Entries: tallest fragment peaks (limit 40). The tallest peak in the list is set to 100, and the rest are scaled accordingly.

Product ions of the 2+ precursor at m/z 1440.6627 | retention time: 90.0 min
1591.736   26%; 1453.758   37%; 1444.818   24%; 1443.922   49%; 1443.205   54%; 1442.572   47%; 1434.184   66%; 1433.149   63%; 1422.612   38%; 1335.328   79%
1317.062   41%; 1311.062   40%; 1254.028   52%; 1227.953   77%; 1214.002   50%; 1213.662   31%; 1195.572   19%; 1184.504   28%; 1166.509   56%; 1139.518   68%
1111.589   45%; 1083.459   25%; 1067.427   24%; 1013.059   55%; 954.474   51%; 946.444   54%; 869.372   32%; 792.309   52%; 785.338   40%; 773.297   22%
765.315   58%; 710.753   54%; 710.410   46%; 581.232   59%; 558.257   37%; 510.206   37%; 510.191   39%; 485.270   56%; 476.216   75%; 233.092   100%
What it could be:
* TC[Propionamide]AYAPSGNFVAC[Propionamide]GGLDNIC[Propionamide]SIYSLK [0.90]
Modified residues: propionamide on C2, propionamide on C13 and propionamide on C20 | Elemental formula: C125H194N32O40S3 | Calculated monoisotopic mass: 2879.3292 Da | Precursor mass error: -6.4 ppm | Matched intensity: 16% | Bond coverage: 7 of 25 | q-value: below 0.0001 | Protein's organism: Homo sapiens
Fragment assignments: 581.232 [b5], 765.315 [b7], 710.410 [y6], 1111.589 [y9], 1453.758 [y13], 510.206 [b4], 1083.459 [b10]

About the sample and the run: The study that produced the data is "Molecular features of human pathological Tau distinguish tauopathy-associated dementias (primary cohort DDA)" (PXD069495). This sample is of Homo sapiens origin. Sample conditions: material: cerebral cortex; clinical group: chronic traumatic encephalopathy; extract: sarkosyl-insoluble fraction. Digestion: trypsin. Mass spectrometer: timsTOF Pro.